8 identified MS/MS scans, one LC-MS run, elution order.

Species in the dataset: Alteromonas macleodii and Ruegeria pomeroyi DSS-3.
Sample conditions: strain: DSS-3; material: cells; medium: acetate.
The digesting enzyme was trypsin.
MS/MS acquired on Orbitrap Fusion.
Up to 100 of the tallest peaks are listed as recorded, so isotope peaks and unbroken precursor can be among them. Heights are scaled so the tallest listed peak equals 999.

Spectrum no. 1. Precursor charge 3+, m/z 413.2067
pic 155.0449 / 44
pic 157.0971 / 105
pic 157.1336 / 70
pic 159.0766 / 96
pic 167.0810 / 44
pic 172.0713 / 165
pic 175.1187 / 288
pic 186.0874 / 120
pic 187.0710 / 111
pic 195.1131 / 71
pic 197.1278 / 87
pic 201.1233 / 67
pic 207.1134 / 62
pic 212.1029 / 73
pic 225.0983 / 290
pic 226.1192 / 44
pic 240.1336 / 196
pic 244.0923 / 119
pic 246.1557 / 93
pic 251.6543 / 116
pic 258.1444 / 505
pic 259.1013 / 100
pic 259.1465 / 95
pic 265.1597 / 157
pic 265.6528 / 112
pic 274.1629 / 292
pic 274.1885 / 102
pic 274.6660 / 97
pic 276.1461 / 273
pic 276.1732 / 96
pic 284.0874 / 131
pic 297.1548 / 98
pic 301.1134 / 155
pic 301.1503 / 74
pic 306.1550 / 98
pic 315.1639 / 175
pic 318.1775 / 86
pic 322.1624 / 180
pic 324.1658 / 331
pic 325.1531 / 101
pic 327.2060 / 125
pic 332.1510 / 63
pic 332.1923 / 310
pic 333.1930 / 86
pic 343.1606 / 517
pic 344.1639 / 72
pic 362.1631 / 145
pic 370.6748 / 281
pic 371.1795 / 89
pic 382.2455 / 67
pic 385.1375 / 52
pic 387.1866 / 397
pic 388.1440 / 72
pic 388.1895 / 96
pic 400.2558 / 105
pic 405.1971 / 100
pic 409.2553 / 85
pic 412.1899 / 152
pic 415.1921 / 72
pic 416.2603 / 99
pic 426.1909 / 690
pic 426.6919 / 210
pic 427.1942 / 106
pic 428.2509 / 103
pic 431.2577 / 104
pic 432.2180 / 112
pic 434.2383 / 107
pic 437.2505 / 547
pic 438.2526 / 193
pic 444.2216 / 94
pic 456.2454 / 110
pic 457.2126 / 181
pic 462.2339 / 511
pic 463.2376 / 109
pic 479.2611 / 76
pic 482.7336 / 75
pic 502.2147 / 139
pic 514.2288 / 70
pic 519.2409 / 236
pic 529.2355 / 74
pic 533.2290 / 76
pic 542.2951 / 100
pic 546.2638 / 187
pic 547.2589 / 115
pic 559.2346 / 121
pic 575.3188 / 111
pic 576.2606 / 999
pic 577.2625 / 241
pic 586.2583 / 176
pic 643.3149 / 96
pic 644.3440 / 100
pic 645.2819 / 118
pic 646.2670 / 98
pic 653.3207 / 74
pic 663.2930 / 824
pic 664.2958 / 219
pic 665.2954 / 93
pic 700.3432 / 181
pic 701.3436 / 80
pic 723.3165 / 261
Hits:
- FKGEISGNEEK (99%)
Peak annotations: 258.1444 -> y2-H2O; 259.1013 -> internal SGN; 259.1465 -> y2-H2O iso1; 276.1732 -> b2; 297.1548 -> internal KGE-H2O; 301.1134 -> internal GNE; 315.1639 -> internal KGE; 332.1510 -> y6++; 387.1866 -> y3-H2O; 388.1440 -> internal SGNE; 388.1895 -> y3-H2O iso1; 405.1971 -> y3; 428.2509 -> internal KGEI; 434.2383 -> a4; 444.2216 -> b4-H2O; 462.2339 -> b4; 463.2376 -> b4 iso1; 502.2147 -> y4-NH3; 519.2409 -> y4; 559.2346 -> y5-NH3; 575.3188 -> b5; 576.2606 -> y5; 577.2625 -> y5 iso1; 644.3440 -> b6-H2O; 645.2819 -> y6-H2O; 646.2670 -> y6-NH3; 663.2930 -> y6; 664.2958 -> y6 iso1; 665.2954 -> y6 iso2
Likely interfering peptide: RANDEHQIEQVGQK/4 at m/z 413.71, with 332.1923 -> y3; 431.2577 -> y4; 457.2126 -> b4; 586.2583 -> b5; 723.3165 -> b6

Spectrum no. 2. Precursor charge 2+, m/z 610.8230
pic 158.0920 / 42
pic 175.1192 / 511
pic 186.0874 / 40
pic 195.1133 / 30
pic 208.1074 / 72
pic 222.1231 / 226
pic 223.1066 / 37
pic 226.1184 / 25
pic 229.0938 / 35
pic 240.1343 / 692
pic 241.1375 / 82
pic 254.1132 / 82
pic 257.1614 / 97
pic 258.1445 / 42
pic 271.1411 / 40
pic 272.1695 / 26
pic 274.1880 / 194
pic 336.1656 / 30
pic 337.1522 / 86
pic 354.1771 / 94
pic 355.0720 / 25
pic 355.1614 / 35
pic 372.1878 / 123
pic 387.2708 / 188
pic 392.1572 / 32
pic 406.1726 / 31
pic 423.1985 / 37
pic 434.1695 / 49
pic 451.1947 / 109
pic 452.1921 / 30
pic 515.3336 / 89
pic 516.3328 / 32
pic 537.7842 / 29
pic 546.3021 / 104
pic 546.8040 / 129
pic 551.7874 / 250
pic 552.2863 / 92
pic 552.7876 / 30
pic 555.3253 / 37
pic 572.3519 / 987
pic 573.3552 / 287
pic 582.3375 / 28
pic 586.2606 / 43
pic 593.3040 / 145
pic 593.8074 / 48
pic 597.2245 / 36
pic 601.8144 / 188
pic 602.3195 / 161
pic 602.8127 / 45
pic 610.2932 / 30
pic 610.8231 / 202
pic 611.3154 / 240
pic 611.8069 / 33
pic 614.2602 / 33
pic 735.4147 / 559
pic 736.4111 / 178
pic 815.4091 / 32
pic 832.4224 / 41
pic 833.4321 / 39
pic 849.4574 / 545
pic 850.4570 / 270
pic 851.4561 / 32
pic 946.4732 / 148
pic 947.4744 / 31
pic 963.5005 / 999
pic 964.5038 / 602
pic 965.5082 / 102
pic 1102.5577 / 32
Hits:
- EKNNYGQIVR (99%)
Peak annotations: 158.0920 -> y1-NH3; 175.1192 -> y1; 186.0874 -> internal GQ; 229.0938 -> internal NN; 240.1343 -> b2-H2O; 241.1375 -> b2-H2O iso1; 257.1614 -> y2-NH3; 258.1445 -> b2; 274.1880 -> y2; 354.1771 -> b3-H2O; 355.1614 -> b3-NH3; 372.1878 -> b3; 387.2708 -> y3; 392.1572 -> internal NNY; 515.3336 -> y4; 516.3328 -> y4 iso1; 537.7842 -> y9-NH3++; 546.3021 -> y9++; 546.8040 -> y9++ iso1; 555.3253 -> y5-NH3; 572.3519 -> y5; 573.3552 -> y5 iso1; 601.8144 -> parent-H2O++; 602.3195 -> parent-H2O++ iso1; 610.8231 -> parent++; 735.4147 -> y6; 849.4574 -> y7; 850.4570 -> y7 iso1; 851.4561 -> y7 iso2; 946.4732 -> y8-NH3; 947.4744 -> y8-NH3 iso1; 963.5005 -> y8; 964.5038 -> y8 iso1; 965.5082 -> y8 iso2

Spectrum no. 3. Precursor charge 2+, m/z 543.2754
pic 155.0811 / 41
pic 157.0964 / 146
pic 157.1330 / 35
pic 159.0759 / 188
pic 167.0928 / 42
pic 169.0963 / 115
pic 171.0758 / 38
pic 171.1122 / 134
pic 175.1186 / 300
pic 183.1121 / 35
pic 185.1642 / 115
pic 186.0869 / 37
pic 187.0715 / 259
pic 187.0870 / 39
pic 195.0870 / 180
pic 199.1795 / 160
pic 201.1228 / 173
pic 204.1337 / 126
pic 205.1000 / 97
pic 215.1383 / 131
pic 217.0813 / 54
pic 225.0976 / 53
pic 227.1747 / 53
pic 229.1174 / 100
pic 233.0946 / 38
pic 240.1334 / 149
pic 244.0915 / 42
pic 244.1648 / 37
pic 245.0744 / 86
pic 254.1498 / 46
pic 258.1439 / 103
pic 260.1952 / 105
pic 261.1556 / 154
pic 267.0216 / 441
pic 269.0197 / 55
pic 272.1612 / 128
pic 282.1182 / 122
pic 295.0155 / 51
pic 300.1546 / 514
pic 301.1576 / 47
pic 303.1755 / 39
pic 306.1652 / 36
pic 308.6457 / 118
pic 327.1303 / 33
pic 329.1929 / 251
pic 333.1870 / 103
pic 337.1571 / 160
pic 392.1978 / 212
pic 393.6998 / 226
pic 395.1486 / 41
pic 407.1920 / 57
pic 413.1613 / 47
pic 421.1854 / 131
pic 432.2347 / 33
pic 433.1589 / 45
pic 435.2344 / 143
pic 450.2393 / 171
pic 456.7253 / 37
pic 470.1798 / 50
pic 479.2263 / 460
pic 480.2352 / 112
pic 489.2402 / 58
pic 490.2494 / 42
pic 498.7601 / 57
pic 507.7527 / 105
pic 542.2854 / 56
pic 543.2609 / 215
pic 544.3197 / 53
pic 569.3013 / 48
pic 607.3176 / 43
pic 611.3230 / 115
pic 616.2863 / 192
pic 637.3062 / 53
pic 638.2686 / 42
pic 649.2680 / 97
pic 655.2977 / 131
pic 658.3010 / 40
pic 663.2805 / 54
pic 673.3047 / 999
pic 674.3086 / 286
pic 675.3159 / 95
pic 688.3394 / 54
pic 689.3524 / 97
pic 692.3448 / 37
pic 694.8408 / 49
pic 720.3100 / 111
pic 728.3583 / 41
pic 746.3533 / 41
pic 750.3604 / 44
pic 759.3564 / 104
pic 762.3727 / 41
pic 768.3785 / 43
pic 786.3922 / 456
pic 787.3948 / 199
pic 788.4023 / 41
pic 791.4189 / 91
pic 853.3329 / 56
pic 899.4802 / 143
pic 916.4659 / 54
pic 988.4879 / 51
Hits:
- ADLLGHSMGGK (99%)
Peak annotations: 159.0759 -> a2; 167.0928 -> internal GH-CO; 171.1122 -> internal LG; 187.0715 -> b2; 195.0870 -> internal GH; 199.1795 -> internal LL-CO; 201.1228 -> internal DL-CO; 204.1337 -> y2; 225.0976 -> internal HS; 227.1747 -> internal LL; 229.1174 -> internal DL; 261.1556 -> y3; 272.1612 -> a3; 282.1182 -> internal GHS; 300.1546 -> b3; 301.1576 -> b3 iso1; 308.6457 -> y6++; 337.1571 -> y7++; 392.1978 -> y4; 393.6998 -> y8++; 413.1613 -> internal GHSM; 450.2393 -> y9++; 479.2263 -> y5; 507.7527 -> y10++; 607.3176 -> b6; 616.2863 -> y6; 655.2977 -> y7-H2O; 673.3047 -> y7; 674.3086 -> y7 iso1; 675.3159 -> y7 iso2; 768.3785 -> y8-H2O; 786.3922 -> y8; 787.3948 -> y8 iso1; 788.4023 -> y8 iso2; 899.4802 -> y9

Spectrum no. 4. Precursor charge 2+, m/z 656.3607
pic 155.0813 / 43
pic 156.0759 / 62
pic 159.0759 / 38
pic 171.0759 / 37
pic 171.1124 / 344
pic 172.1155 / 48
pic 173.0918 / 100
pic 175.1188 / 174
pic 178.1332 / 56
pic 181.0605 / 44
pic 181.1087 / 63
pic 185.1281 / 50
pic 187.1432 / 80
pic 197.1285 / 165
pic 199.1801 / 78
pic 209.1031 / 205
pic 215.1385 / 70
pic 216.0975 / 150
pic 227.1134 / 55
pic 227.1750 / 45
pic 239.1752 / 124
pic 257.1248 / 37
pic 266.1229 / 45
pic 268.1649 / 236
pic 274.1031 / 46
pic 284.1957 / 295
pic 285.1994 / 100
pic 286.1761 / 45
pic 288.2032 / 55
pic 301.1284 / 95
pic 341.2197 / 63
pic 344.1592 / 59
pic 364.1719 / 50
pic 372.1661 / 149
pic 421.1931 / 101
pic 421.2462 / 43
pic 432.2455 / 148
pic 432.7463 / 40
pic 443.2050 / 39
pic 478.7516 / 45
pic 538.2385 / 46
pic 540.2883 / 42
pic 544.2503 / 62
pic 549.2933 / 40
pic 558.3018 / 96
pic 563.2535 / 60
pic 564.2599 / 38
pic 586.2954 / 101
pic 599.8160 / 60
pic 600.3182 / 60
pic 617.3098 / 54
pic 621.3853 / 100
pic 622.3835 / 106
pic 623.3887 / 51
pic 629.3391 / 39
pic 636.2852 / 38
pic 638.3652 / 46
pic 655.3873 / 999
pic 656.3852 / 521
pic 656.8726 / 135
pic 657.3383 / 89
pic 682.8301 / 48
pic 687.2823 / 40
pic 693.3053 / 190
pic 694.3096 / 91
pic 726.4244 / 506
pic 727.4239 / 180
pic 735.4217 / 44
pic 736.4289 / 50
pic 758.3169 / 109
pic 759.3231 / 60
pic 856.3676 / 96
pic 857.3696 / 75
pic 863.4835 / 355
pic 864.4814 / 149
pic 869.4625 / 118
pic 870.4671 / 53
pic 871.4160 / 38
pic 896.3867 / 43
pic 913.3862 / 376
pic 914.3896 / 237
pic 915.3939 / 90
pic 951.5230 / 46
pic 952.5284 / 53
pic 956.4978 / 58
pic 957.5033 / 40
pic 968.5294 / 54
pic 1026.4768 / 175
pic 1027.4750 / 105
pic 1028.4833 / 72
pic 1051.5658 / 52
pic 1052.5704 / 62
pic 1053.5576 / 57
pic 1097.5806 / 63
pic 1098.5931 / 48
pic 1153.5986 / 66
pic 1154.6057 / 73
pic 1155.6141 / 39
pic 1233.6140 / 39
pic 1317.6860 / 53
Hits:
- ITAYHAPGGLGVR (99%)
Peak annotations: 175.1188 -> y1; 187.1432 -> a2; 197.1285 -> b2-H2O; 215.1385 -> b2; 268.1649 -> b3-H2O; 286.1761 -> b3; 372.1661 -> internal AYH; 432.2455 -> y9++; 432.7463 -> y9++ iso1; 443.2050 -> internal AYHA; 549.2933 -> y11++; 558.3018 -> a5; 586.2954 -> b5; 599.8160 -> y12++; 600.3182 -> y12++ iso1; 638.3652 -> y7-NH3; 726.4244 -> y8; 727.4239 -> y8 iso1; 863.4835 -> y9; 864.4814 -> y9 iso1; 1097.5806 -> y11; 1098.5931 -> y11 iso1

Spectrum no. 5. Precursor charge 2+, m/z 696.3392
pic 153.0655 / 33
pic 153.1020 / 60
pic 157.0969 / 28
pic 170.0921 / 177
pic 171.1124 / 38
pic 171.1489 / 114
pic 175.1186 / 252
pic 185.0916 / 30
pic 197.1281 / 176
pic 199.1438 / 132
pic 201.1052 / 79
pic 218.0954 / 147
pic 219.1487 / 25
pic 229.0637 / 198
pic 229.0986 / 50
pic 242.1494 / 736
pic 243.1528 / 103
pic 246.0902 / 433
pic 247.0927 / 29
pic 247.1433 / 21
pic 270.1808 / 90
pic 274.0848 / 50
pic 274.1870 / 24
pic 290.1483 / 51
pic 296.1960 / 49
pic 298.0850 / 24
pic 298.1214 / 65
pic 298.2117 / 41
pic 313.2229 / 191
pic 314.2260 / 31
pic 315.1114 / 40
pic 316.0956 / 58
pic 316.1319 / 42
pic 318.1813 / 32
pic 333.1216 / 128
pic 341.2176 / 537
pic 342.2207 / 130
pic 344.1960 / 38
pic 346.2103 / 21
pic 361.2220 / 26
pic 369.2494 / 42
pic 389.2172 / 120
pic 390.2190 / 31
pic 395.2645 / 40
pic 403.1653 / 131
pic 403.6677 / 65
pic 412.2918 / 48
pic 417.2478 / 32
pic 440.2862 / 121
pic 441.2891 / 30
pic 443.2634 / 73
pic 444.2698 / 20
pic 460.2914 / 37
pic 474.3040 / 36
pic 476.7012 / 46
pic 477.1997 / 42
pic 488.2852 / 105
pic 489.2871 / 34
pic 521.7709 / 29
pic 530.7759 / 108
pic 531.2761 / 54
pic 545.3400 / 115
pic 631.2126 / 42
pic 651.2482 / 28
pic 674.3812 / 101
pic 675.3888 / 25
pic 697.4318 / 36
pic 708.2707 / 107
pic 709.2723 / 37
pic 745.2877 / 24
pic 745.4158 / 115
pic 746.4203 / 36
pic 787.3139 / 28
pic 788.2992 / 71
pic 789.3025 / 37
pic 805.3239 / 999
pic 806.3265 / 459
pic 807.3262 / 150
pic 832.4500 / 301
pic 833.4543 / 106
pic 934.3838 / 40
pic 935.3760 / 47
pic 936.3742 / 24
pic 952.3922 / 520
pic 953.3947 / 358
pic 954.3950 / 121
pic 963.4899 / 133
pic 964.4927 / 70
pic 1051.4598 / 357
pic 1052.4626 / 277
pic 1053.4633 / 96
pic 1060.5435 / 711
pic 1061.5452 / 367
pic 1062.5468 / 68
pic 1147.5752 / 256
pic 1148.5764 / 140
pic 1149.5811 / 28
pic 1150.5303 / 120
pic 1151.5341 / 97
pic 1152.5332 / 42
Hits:
- AAVVVFPGSNC[Carbamidomethyl]DR (99%)
Peak annotations: 171.1124 -> internal AV; 171.1489 -> internal VV-CO; 175.1186 -> y1; 199.1438 -> internal VV; 219.1487 -> internal VF-CO; 242.1494 -> b3; 243.1528 -> b3 iso1; 247.1433 -> internal VF; 270.1808 -> internal AVV; 290.1483 -> y2; 298.2117 -> internal VVV; 313.2229 -> a4; 314.2260 -> a4 iso1; 341.2176 -> b4; 342.2207 -> b4 iso1; 344.1960 -> internal VFP; 346.2103 -> internal VVF; 369.2494 -> internal AVVV; 403.1653 -> y7++; 403.6677 -> y7++ iso1; 412.2918 -> a5; 440.2862 -> b5; 441.2891 -> b5 iso1; 443.2634 -> internal VVFP; 444.2698 -> internal VVFP iso1; 476.7012 -> y8++; 477.1997 -> y8++ iso1; 631.2126 -> internal PGSNC[Carbamidomethyl]D; 651.2482 -> y5; 708.2707 -> y6; 709.2723 -> y6 iso1; 787.3139 -> y7-H2O; 788.2992 -> y7-NH3; 789.3025 -> y7-NH3 iso1; 805.3239 -> y7; 806.3265 -> y7 iso1; 807.3262 -> y7 iso2; 934.3838 -> y8-H2O; 952.3922 -> y8; 953.3947 -> y8 iso1; 954.3950 -> y8 iso2; 1051.4598 -> y9; 1052.4626 -> y9 iso1; 1053.4633 -> y9 iso2; 1150.5303 -> y10; 1151.5341 -> y10 iso1; 1152.5332 -> y10 iso2
Likely interfering peptide: NMSPMSAEATVVR/2 at m/z 696.83, with 246.0902 -> b2; 274.1870 -> y2; 333.1216 -> b3; 474.3040 -> y4; 545.3400 -> y5; 674.3812 -> y6; 745.4158 -> y7; 832.4500 -> y8; 963.4899 -> y9; 1060.5435 -> y10; 1147.5752 -> y11

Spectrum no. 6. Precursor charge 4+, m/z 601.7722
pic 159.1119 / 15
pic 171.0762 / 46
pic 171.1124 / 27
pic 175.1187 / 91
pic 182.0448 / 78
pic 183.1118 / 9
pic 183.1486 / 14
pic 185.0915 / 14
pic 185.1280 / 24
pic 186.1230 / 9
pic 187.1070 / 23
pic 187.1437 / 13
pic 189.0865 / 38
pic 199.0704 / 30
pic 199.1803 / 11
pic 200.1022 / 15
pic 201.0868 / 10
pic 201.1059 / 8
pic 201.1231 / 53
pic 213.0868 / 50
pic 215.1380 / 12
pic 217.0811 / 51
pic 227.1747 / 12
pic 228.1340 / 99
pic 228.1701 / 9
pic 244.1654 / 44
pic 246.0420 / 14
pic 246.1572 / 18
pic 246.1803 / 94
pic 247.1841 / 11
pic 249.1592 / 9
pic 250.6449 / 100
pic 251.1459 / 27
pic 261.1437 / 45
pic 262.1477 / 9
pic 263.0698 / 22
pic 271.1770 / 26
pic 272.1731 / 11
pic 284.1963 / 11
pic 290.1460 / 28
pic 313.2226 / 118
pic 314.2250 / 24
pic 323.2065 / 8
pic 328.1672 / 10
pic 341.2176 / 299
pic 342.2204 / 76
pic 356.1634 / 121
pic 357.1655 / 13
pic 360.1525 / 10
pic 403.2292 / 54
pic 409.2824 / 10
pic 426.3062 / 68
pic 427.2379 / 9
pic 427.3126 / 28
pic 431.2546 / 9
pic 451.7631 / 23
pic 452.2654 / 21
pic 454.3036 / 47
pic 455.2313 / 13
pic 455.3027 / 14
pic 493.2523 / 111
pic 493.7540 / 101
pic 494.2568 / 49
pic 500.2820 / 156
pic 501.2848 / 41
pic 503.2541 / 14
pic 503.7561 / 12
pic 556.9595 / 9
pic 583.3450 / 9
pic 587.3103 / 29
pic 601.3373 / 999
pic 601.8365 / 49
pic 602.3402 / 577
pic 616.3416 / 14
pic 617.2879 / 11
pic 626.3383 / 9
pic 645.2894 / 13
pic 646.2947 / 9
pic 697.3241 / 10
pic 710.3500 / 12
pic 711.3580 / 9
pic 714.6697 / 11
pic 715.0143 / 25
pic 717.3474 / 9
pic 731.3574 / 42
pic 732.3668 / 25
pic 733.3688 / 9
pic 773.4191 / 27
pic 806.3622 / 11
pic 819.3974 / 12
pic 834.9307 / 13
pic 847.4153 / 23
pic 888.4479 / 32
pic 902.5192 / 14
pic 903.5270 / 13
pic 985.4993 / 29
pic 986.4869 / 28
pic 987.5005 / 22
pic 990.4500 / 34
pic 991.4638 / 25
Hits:
- DM[Oxidation]SVQNRPWHFGSDGSSPIDR (90%)
Peak annotations: 175.1187 -> y1; 199.0704 -> b2-CH4SO; 250.6449 -> y4++; 251.1459 -> y4++ iso1; 263.0698 -> b2; 290.1460 -> y2; 403.2292 -> y3; 500.2820 -> y4; 501.2848 -> y4 iso1; 587.3103 -> y5; 714.6697 -> y19+++; 731.3574 -> y7; 732.3668 -> y7 iso1; 733.3688 -> y7 iso2; 990.4500 -> y10

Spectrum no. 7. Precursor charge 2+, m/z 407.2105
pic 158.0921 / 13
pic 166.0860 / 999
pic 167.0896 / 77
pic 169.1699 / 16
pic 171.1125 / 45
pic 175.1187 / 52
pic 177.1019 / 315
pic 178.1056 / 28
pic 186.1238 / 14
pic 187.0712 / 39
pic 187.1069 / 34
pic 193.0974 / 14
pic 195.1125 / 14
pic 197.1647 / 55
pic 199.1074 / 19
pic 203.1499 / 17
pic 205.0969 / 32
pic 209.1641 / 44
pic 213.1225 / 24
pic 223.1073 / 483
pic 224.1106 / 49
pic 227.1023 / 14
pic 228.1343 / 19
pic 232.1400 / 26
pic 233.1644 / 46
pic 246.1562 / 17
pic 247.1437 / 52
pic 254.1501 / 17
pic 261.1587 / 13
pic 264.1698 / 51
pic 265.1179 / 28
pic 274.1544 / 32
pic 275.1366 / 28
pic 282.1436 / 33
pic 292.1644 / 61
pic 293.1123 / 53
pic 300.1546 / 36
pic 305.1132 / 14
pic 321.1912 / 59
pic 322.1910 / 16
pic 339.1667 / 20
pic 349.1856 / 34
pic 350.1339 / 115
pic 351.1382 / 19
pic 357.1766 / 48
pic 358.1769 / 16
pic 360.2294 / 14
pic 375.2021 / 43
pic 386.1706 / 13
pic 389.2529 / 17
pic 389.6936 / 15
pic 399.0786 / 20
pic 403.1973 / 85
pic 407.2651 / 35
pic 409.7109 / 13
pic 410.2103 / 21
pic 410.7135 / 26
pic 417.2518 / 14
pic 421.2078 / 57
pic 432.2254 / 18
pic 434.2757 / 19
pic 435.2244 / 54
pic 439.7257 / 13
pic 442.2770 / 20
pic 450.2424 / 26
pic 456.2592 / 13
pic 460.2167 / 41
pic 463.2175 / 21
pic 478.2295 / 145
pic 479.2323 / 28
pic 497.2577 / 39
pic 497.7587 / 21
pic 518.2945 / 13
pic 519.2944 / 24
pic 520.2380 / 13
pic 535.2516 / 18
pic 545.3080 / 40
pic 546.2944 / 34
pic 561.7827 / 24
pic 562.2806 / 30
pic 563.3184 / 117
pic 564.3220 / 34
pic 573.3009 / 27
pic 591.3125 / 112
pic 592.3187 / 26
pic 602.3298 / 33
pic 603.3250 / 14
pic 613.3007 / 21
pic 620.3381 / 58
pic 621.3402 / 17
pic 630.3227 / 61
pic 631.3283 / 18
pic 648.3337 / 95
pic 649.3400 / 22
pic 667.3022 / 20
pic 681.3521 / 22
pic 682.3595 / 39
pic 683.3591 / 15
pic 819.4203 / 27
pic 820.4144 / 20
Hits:
- KYEGLGF (95%)
Peak annotations: 166.0860 -> y1; 167.0896 -> y1 iso1; 171.1125 -> internal GL; 187.0712 -> internal EG; 205.0969 -> y2-H2O; 223.1073 -> y2; 224.1106 -> y2 iso1; 228.1343 -> internal GLG; 264.1698 -> a2; 265.1179 -> internal YE-CO; 274.1544 -> b2-H2O; 275.1366 -> b2-NH3; 282.1436 -> internal EGL-H2O; 292.1644 -> b2; 293.1123 -> internal YE; 300.1546 -> internal EGL; 350.1339 -> internal YEG; 351.1382 -> internal YEG iso1; 357.1766 -> internal EGLG; 358.1769 -> internal EGLG iso1; 375.2021 -> y4-H2O; 403.1973 -> b3-H2O; 421.2078 -> b3; 460.2167 -> b4-H2O; 463.2175 -> internal YEGL; 478.2295 -> b4; 479.2323 -> b4 iso1; 563.3184 -> a5; 564.3220 -> a5 iso1; 573.3009 -> b5-H2O; 591.3125 -> b5; 592.3187 -> b5 iso1; 620.3381 -> a6; 621.3402 -> a6 iso1; 630.3227 -> b6-H2O; 631.3283 -> b6-H2O iso1; 648.3337 -> b6; 649.3400 -> b6 iso1; 667.3022 -> y6-H2O

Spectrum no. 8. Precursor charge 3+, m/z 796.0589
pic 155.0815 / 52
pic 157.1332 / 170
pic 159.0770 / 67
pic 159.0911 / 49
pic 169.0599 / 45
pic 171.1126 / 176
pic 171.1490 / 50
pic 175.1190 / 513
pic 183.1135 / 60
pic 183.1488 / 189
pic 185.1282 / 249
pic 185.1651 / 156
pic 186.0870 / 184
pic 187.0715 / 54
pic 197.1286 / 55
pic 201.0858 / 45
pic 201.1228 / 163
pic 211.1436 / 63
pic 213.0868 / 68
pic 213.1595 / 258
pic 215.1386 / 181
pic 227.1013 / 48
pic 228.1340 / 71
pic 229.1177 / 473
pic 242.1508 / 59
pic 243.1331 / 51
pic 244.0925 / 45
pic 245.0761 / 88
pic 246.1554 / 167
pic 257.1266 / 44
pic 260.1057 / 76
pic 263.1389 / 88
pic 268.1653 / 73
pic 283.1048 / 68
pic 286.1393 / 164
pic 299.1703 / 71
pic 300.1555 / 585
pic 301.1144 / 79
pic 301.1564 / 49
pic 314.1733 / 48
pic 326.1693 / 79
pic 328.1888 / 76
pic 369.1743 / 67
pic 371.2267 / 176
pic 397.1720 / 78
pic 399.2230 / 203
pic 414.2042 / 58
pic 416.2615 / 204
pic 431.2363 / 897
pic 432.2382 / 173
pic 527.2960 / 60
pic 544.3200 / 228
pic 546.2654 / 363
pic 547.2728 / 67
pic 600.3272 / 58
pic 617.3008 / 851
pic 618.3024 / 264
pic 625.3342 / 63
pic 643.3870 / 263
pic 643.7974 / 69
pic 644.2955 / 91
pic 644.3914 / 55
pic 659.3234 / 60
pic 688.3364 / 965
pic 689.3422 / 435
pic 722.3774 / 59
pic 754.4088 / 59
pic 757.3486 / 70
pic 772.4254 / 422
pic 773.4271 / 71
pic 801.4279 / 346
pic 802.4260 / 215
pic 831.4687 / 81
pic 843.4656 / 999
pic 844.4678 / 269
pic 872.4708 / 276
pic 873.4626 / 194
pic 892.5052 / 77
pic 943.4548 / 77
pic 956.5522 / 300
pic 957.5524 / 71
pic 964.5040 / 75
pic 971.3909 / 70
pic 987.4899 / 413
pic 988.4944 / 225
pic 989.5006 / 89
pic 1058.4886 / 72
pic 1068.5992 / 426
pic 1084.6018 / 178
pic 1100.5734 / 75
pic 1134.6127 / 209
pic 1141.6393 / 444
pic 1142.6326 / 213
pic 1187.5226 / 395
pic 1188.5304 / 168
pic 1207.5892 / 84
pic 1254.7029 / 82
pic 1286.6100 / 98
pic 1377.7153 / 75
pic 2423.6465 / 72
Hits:
- LDAVMQGDLDEVIDALAADGQAR (99%)
Peak annotations: 157.1332 -> internal AL-CO; 159.0770 -> internal DA-CO; 171.1126 -> internal AV; 175.1190 -> y1; 185.1282 -> internal AL; 185.1651 -> internal VI-CO; 186.0870 -> internal QG; 187.0715 -> internal DA; 201.1228 -> a2; 213.1595 -> internal VI; 229.1177 -> b2; 244.0925 -> internal ADG; 245.0761 -> internal DE; 246.1554 -> y2; 257.1266 -> internal GQA; 260.1057 -> internal MQ; 286.1393 -> internal DAV; 300.1555 -> b3; 301.1144 -> internal QGD; 301.1564 -> b3 iso1; 328.1888 -> internal VID; 371.2267 -> a4; 399.2230 -> b4; 414.2042 -> y4-NH3; 431.2363 -> y4; 432.2382 -> y4 iso1; 546.2654 -> y5; 547.2728 -> y5 iso1; 600.3272 -> y12++; 617.3008 -> y6; 618.3024 -> y6 iso1; 688.3364 -> y7; 689.3422 -> y7 iso1; 801.4279 -> y8; 802.4260 -> y8 iso1; 872.4708 -> y9; 943.4548 -> b9; 987.4899 -> y10; 988.4944 -> y10 iso1; 989.5006 -> y10 iso2; 1058.4886 -> b10; 1100.5734 -> y11; 1187.5226 -> b11; 1188.5304 -> b11 iso1; 1286.6100 -> b12
Likely interfering peptide: GGKPLDGPLEVALGQLAEVQGLAR/3 at m/z 796.78, with 416.2615 -> y4; 544.3200 -> y5; 625.3342 -> b7; 643.3870 -> y6; 843.4656 -> y8; 956.5522 -> y9; 964.5040 -> b10; 1134.6127 -> b12; 1141.6393 -> y11